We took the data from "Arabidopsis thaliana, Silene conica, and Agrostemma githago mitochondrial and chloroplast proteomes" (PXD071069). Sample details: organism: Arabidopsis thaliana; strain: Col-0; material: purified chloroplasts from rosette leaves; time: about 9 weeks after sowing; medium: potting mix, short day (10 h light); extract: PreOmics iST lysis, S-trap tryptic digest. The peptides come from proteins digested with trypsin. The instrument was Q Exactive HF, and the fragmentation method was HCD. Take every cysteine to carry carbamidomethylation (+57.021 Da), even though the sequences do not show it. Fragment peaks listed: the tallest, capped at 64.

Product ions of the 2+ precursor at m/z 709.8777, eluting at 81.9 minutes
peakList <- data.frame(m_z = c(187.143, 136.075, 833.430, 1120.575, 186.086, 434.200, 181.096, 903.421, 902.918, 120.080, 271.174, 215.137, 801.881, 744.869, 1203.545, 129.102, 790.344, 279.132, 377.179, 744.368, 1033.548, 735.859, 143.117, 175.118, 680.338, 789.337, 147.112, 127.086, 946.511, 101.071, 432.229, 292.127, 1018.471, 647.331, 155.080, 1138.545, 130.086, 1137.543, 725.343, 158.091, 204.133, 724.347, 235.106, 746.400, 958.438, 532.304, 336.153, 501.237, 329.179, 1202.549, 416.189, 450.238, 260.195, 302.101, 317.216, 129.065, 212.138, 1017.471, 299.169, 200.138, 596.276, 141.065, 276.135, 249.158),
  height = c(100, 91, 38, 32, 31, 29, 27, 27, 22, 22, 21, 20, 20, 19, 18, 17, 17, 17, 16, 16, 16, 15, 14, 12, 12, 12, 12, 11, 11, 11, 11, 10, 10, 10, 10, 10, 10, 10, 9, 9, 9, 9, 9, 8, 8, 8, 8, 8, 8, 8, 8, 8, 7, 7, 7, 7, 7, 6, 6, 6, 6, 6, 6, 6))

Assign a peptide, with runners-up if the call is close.
  GAGLSSLSVDTNLGK | very high, 99%

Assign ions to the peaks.
101.07  a2
129.07  b2
129.10  y1-H2O
130.09  y1-NH3
147.11  y1
158.09  a3
186.09  b3
204.13  y2
271.17  a4
299.17  b4
317.22  y3
329.18  int. TNL
532.30  y5
647.33  y6
746.40  y7
833.43  y8
946.51  y9
1033.55  y10
1120.58  y11